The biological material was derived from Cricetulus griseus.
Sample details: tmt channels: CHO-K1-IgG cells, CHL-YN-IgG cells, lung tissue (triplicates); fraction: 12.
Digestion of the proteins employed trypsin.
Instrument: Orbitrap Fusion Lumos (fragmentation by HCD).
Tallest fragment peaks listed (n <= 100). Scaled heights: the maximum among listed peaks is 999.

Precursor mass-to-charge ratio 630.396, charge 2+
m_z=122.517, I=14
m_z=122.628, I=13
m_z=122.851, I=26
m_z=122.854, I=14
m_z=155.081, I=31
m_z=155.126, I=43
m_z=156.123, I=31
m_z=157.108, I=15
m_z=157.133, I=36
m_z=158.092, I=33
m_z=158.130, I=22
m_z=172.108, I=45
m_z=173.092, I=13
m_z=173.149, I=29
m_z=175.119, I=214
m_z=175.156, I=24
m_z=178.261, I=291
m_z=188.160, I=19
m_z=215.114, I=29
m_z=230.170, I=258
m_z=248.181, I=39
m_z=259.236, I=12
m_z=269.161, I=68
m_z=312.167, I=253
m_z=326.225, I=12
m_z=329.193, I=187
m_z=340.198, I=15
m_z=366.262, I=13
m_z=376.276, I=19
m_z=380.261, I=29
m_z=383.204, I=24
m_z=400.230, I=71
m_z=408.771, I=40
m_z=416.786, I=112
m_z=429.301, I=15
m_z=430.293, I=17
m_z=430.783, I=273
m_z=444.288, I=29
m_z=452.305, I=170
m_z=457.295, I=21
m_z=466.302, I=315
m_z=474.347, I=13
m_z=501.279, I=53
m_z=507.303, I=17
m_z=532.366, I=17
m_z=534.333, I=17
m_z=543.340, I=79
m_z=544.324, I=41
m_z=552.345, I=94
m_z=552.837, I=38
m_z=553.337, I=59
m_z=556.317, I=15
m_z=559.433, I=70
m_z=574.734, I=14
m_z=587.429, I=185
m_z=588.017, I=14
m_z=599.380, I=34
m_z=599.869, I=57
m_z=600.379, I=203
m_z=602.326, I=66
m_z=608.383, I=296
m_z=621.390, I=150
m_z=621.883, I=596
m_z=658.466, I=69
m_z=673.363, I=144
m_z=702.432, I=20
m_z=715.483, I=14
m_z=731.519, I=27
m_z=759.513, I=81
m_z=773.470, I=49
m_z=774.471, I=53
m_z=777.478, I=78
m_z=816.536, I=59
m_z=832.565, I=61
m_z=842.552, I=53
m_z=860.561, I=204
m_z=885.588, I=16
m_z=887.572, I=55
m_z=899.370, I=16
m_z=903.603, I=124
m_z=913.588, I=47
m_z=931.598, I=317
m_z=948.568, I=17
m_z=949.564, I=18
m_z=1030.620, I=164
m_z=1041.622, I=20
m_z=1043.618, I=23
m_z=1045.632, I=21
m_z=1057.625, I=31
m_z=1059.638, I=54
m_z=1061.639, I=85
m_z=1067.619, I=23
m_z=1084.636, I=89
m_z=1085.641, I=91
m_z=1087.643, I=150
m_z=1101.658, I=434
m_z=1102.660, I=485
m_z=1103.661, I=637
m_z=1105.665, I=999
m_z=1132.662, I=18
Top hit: [TMT6plex]-K[TMT6plex]ATTAPGR (99%)
Molecular formula: C49[13C]8H100N14[15N]2O15 | Matched intensity: 41% | Cleavages seen: 6 of 7 | Observed mass: 1258.777 Da | Stretches of unproven order: P6-G7
Annotation: 175.12 = y1; 329.19 = y3; 400.23 = y4; 501.28 = y5; 602.33 = y6; 673.36 = y7; 587.43 = b1; 658.47 = b2; 759.51 = b3; 860.56 = b4; 430.78 = b4++; 931.60 = b5; 466.30 = b5++; 543.34 = b7++; 157.11 = y1-H2O; 158.09 = y1-NH3; 215.11 = y2-NH3; 312.17 = y3-NH3; 383.20 = y4-NH3; 842.55 = b4-H2O; 913.59 = b5-H2O; 457.30 = b5-H2O++; 534.33 = b7-H2O++; 559.43 = a1; 731.52 = a3; 832.57 = a4; 903.60 = a5; 621.39 = precursor-H2O++; 621.88 = precursor-NH3++; 230.17 = intact tag